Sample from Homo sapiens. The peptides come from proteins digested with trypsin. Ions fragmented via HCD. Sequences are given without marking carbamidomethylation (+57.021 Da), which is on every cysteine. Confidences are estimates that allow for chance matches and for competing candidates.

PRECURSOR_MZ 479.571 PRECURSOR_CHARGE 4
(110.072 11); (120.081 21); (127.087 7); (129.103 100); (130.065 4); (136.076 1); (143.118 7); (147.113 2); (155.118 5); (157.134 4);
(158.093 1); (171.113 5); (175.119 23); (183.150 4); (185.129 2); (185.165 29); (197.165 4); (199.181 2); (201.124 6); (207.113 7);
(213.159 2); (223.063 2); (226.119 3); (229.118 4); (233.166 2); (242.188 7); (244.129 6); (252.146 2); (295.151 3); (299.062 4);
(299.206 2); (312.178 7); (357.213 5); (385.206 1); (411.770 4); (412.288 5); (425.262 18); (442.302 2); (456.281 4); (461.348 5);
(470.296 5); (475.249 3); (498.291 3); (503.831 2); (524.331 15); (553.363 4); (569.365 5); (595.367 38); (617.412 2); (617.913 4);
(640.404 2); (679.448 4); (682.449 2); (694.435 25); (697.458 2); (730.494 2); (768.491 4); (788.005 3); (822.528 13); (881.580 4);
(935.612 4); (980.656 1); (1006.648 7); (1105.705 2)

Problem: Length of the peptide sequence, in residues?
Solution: 17 amino acid residues.

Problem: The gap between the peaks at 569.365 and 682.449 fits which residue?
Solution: The separation is 113.084, consistent with leucine or isoleucine (L/I) at residue mass 113.084.

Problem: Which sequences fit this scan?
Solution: VIKDLIKVAIKVAVLHR, probability 0.99

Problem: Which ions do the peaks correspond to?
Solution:
mz,ion
110.072,imm(H)
143.118,int(VA-CO)
157.134,int(AI-CO)
158.093,y1-NH3+
171.113,int(VA)
175.119,y1+
185.129,int(AI)
185.165,a2+
201.124,int(DL-CO)
213.159,b2+
229.118,int(DL)
242.188,int(IK)
244.129,int(KD)
295.151,y2-NH3+
299.206,int(KVA)
312.178,y2+
357.213,int(IKD)
411.770,y7++
425.262,y3+
456.281,b4+
470.296,int(IKDL)
503.831,y9++
524.331,y4+
553.363,y10++
569.365,b5+
595.367,y5+
617.412,y11++
682.449,b6+
694.435,y6+
730.494,y13++
788.005,y14++
822.528,y7+
935.612,y8+
980.656,b9+
1006.648,y9+